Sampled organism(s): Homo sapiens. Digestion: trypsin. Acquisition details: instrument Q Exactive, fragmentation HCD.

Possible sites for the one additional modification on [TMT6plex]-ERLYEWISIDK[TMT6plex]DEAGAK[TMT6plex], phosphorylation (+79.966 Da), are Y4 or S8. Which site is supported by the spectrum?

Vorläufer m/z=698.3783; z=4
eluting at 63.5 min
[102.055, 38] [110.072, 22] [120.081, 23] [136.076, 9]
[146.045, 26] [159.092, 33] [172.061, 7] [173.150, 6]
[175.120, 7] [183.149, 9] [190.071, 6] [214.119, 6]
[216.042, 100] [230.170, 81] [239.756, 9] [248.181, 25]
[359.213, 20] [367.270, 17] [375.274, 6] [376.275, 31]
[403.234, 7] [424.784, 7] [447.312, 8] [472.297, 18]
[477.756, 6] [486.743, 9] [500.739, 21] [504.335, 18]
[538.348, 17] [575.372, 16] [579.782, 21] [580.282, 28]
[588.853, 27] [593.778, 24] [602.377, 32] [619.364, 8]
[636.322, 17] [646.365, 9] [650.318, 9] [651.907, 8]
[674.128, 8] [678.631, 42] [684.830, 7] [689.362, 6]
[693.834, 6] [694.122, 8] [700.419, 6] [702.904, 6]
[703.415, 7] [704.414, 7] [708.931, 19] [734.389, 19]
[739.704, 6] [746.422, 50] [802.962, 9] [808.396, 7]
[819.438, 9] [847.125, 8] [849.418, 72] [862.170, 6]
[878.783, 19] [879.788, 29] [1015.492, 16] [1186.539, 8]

The modification must be on Y4, not on S8, to fit b5^2 at 500.739, b6^2 at 593.778 and y10^2 at 746.422. The modification lies on Y4, hence [TMT6plex]-ERLY[Phospho]EWISIDK[TMT6plex]DEAGAK[TMT6plex].

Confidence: highly likely
Fragment annotation: 102.055: imm(E), 136.076: imm(Y), 159.092: imm(W), 216.042: imm(Y(ph)), 230.170: cleaved tag, 359.213: b1, 376.275: y1, 447.312: y2, 500.739: b5^2, 504.335: y3, 575.372: y4, 588.853: y7^2, 593.778: b6^2, 646.365: y8^2, 650.318: b7^2, 684.830: b8-H2O^2, 693.834: b8^2, 694.122: precursor-NH3^4, 702.904: y9^2, 704.414: y5, 746.422: y10^2, 802.962: y11^2, 819.438: y6, 1186.539: b6